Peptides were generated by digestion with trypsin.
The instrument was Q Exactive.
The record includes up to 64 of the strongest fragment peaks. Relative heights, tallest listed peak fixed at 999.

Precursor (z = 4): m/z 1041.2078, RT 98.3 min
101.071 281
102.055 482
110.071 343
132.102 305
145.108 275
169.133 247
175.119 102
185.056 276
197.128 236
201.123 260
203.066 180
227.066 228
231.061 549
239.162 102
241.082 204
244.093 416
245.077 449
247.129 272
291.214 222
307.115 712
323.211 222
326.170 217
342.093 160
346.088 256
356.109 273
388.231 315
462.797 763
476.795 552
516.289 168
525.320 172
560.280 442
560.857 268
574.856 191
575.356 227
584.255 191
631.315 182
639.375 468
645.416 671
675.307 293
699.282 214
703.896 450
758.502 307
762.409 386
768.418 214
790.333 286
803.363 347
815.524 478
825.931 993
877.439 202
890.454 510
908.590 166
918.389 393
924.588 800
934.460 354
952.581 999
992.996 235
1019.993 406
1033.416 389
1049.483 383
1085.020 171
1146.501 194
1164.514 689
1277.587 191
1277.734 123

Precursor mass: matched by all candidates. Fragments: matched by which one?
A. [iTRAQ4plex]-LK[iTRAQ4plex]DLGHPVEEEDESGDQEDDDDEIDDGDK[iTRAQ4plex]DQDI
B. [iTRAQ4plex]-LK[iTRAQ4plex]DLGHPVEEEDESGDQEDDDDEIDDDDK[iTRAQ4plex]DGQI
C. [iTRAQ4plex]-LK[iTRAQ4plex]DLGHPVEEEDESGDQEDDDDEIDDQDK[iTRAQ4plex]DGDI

A

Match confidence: confident, 99%
Annotation:
- 101.071: imm. Q
- 102.055: imm. E
- 110.071: imm. H
- 132.102: y1
- 145.108: tag ion
- 169.133: int(PV-CO)
- 197.128: int(PV)
- 203.066: int(DD-CO)
- 227.066: int(ED-H2O)
- 231.061: int(DD)
- 244.093: int(DQ)
- 245.077: int(ED)
- 247.129: y2
- 323.211: b3^2
- 326.170: int(PVE)
- 346.088: int(DDD)
- 388.231: int(K[iTRAQ4plex]D)
- 476.795: b6^2
- 516.289: int(K[iTRAQ4plex]DQ)
- 525.320: b7^2
- 560.280: int(DGDK[iTRAQ4plex])
- 574.856: b8^2
- 575.356: b8^2 13C
- 584.255: int(PVEEE)
- 631.315: int(DK[iTRAQ4plex]DQ)
- 639.375: b9^2
- 645.416: b3
- 699.282: int(PVEEED)
- 703.896: b10^2
- 758.502: b4
- 762.409: y5
- 768.418: b11^2
- 815.524: b5
- 825.931: b12^2
- 877.439: y6
- 890.454: b13^2
- 924.588: a6
- 934.460: y7
- 952.581: b6
- 1019.993: b16^2
- 1049.483: y8
- 1146.501: y9-H2O
- 1164.514: y9
- 1277.587: y10
- 1277.734: b9